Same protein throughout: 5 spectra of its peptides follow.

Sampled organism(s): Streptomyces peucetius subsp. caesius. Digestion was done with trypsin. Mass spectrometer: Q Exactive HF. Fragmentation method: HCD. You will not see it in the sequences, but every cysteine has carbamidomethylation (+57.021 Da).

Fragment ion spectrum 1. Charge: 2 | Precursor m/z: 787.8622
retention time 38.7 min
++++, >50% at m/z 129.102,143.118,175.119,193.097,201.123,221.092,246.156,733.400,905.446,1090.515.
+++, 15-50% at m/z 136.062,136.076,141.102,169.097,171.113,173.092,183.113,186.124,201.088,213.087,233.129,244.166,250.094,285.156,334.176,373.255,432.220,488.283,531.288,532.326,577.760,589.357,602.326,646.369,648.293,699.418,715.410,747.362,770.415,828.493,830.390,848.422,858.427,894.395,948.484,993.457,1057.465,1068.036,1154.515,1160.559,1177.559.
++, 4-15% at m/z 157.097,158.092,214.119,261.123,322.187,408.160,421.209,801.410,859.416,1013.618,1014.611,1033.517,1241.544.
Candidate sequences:
1. GYLSPYM[+15.9949]VTDQER (99%)
Fragment assignments:
175.12 y1
1090.52 y9-64
221.09 b2
193.10 a2
136.08 imm. Y
1154.52 y9
747.36 y6
648.29 y5
334.18 b3
577.76 y9^2
432.22 y3
894.40 y7
1057.47 y8
993.46 y8-64
158.09 y1-17
1241.54 y10
408.16 internal PYM[+15.9949]
421.21 b4
Likely also present: KATGVDCVGDAKPDFPTDLEAR [z=3] - y2 246.16, y4 488.28, y7 801.41, y8 948.48, y10 1160.56

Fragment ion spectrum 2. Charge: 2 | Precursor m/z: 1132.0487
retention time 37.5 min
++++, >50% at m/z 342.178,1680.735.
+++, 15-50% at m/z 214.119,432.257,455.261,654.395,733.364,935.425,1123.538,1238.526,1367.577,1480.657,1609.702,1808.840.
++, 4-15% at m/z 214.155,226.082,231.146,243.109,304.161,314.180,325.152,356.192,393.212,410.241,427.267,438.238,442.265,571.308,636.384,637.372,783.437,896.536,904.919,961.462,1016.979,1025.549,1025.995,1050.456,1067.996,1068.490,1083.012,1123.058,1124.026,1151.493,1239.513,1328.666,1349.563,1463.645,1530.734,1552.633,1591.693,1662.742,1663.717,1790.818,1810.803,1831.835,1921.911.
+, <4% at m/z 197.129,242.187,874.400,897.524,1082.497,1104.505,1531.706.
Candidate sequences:
1. VNQIKAEIESTDSDWDREK (99%)
Fragment assignments:
342.18 b3
1680.74 y14
935.43 y7
432.26 y3
1808.84 y15
733.36 y5
455.26 b4
1367.58 y11
1609.70 y13
1480.66 y12
1238.53 y10
214.12 b2
1123.54 prec-17^2
654.40 b6
243.11 internal NQ
783.44 b7
1591.69 y13-18
325.15 b3-17
904.92 y15^2
1328.67 b12
356.19 internal NQI
1530.73 b14
961.46 y16^2
1662.74 y14-18
636.38 b6-18
1151.49 y9
1050.46 y8
1349.56 y11-18
314.18 a3
1663.72 y14-17
1921.91 y16
438.24 b4-17
637.37 b6-17
427.27 a4
1790.82 y15-18
442.27 internal IKAE
1463.65 y12-17
1016.98 y17-17^2
1831.84 b16
242.19 internal IK

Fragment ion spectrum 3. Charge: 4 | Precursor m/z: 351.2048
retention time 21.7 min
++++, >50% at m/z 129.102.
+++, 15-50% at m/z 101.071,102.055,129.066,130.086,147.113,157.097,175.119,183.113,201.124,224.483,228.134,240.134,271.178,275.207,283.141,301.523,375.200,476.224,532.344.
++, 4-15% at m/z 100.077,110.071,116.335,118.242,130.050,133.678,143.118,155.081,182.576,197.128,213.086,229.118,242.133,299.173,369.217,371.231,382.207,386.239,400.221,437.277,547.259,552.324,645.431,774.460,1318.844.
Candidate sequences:
1. VGAATEVELKEKK (99%)
Fragment assignments:
129.10 a2
157.10 b2
228.13 b3
130.09 y1-17
201.12 internal EV-28
102.06 imm. E
129.07 internal GA
147.11 y1
101.07 internal GA-28
532.34 y4
271.18 a4
275.21 y2
645.43 y5
229.12 internal EV
371.23 internal ELK
386.24 y3-18
299.17 b4
382.21 b5-18
552.32 y9^2
774.46 y6
437.28 y7^2
400.22 b5

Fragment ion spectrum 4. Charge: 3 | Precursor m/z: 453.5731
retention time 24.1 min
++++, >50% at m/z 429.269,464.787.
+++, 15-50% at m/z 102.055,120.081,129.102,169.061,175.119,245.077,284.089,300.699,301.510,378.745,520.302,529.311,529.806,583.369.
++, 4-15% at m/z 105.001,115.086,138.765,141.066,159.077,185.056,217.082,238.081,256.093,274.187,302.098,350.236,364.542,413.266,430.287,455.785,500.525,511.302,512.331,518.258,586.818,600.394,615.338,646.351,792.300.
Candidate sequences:
1. EGDEATGVAVVRR (99%)
Fragment assignments:
429.27 y8^2
464.79 y9^2
378.75 y7^2
175.12 y1
520.30 y10-18^2
245.08 internal DE
284.09 b3-18
169.06 b2-18
102.06 a1
529.31 y10^2
583.37 y5-17
300.70 y5^2
350.24 y6^2
159.08 a2
413.27 y3-17
586.82 y11^2
217.08 internal DE-28
455.79 y9-18^2
600.39 y5
430.29 y3
615.34 y12^2
302.10 b3
512.33 y4-17

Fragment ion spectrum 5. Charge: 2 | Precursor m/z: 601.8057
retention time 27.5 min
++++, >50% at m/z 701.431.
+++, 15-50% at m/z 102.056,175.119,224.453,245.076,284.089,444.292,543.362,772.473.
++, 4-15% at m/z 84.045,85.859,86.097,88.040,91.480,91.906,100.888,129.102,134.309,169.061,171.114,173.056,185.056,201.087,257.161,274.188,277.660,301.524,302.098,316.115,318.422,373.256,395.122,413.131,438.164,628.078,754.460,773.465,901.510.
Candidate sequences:
1. EGDEATGVAVVR (99%)
Fragment assignments:
701.43 y7
444.29 y4
772.47 y8
245.08 internal DE
284.09 b3-18
175.12 y1
543.36 y5
102.06 a1
302.10 b3
316.12 internal DEA
88.04 imm. D
274.19 y2
169.06 b2-18
754.46 y8-18
901.51 y9
373.26 y3
171.11 internal VA
257.16 y2-17
84.05 imm. E-18
173.06 internal GD
413.13 b4-18
201.09 internal EA

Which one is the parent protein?
Chaperonin GroEL (groL, A0ABY6IDB0).

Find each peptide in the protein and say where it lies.
GYLSPYMVTDQER (196-208), VNQIKAEIESTDSDWDREK (346-364), VGAATEVELKEKK (381-393), EGDEATGVAVVR (433-444), EGDEATGVAVVRR (433-445).

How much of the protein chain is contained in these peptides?
58 of the 542 residues, or 11%.